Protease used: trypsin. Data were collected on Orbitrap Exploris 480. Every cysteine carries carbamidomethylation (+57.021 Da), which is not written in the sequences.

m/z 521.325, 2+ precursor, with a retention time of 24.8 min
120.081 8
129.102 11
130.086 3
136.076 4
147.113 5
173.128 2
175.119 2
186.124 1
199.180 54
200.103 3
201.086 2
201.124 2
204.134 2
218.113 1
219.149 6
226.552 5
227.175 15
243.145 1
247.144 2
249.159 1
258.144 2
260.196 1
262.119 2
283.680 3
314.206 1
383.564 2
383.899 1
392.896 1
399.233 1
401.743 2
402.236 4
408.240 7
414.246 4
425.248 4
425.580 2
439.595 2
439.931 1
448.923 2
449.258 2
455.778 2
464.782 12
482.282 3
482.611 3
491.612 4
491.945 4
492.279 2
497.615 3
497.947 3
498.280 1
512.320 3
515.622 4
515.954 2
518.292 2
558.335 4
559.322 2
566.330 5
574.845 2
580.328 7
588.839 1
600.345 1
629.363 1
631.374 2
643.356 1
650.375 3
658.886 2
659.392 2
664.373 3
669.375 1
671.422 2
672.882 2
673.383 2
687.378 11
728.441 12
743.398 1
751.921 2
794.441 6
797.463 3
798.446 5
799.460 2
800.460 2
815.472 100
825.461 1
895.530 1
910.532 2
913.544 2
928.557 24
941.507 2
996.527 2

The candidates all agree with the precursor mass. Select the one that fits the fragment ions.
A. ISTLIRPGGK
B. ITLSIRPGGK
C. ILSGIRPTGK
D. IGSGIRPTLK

Pick C, ILSGIRPTGK. Per candidate, the matched b and y ions number 7 for A, 6 for B, 13 for C and 6 for D.

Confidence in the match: 99%
Fragment assignments:
- 147.113: y1
- 204.134: y2
- 402.236: y4
- 558.335: y5
- 671.422: y6
- 728.441: y7
- 815.472: y8
- 408.240: y8(2+)
- 928.557: y9
- 464.782: y9(2+)
- 227.175: b2
- 314.206: b3
- 895.530: b9
- 129.102: y1-H2O
- 130.086: y1-NH3
- 186.124: y2-H2O
- 797.463: y8-H2O
- 798.446: y8-NH3
- 399.233: y8-H2O(2+)
- 455.778: y9-H2O(2+)
- 199.180: a2
- 512.320: p-H2O(2+)
- 173.128: internal-LS-CO
- 201.124: internal-LS
- 258.144: internal-LSG
- 414.246: internal-SGIR
Looks chimeric with: VFYINKEK, 2+, precursor 520.79. Ions: b2 247.144, y4 518.292, y5 631.374, y6 794.441, y7 941.507